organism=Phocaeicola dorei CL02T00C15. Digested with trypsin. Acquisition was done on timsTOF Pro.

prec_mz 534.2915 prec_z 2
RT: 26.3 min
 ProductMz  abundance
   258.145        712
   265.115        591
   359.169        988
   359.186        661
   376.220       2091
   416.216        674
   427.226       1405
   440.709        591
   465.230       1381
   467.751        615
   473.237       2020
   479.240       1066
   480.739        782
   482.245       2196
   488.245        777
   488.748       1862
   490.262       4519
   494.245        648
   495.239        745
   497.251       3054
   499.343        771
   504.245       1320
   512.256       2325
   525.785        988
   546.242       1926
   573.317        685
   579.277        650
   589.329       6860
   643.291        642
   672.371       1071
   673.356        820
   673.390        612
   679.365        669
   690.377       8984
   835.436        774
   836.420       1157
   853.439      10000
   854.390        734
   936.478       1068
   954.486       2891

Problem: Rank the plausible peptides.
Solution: LTYTVNTQK - near certain, 99%

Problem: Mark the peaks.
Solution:
258.15,y2-NH3
265.12,int TY
376.22,y3
416.22,int TVNT
427.23,y7^2+
465.23,int TYTV
473.24,y4-NH3
490.26,y4
589.33,y5
672.37,y6-H2O
673.36,y6-NH3
690.38,y6
835.44,y7-H2O
836.42,y7-NH3
853.44,y7
936.48,y8-H2O
954.49,y8

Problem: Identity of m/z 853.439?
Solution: m/z 853.439 is labelled y7, which refers to the last 7 residues (YTVNTQK), charge 1+.